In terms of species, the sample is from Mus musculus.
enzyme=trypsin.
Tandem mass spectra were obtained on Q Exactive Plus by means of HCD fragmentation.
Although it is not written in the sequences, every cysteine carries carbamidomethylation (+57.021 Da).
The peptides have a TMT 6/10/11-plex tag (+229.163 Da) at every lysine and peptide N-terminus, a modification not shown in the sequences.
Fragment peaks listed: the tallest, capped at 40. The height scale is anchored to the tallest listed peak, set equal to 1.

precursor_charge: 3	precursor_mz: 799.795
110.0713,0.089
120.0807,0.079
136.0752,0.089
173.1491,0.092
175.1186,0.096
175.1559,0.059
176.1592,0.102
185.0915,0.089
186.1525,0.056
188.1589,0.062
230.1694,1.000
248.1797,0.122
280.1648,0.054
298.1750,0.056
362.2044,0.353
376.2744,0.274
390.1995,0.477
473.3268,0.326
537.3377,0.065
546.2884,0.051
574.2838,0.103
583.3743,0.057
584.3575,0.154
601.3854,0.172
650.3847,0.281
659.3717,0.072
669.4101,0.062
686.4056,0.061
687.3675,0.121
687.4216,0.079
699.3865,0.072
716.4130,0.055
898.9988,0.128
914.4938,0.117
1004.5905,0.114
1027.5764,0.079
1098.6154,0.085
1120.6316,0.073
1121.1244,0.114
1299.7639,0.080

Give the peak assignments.
| m/z | ion |
|---|---|
| 185.0915 | internal PS |
| 230.1694 | cleaved tag |
| 280.1648 | internal PSI-H2O |
| 298.1750 | internal PSI |
| 362.2044 | a1 |
| 376.2744 | y1 |
| 390.1995 | b1 |
| 473.3268 | y2 |
| 537.3377 | y5++ |
| 546.2884 | a3 |
| 574.2838 | b3 |
| 583.3743 | y3-H2O |
| 584.3575 | y3-NH3 |
| 601.3854 | y3 |
| 650.3847 | y7++ |
| 659.3717 | a4 |
| 687.3675 | b4 |
| 699.3865 | y4-NH3 |
| 716.4130 | y4 |
| 898.9988 | b13++ |
| 914.4938 | b7 |
| 1004.5905 | y15++ |
| 1027.5764 | b8 |
| 1098.6154 | b9 |
| 1299.7639 | y7 |

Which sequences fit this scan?
CPSILGGLAPEKDQPK, probability 99%

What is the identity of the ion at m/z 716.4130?
m/z: 716.4130 | Ion: y4 | Description: the last 4 residues (DQPK), charge 1+

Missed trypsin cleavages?
The chain stayed uncut after K12, which makes 1.

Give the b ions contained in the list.
b1, b3, b4, b7, b8, b9 and b13.

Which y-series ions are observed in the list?
y1, y2, y3, y4, y5, y7 and y15.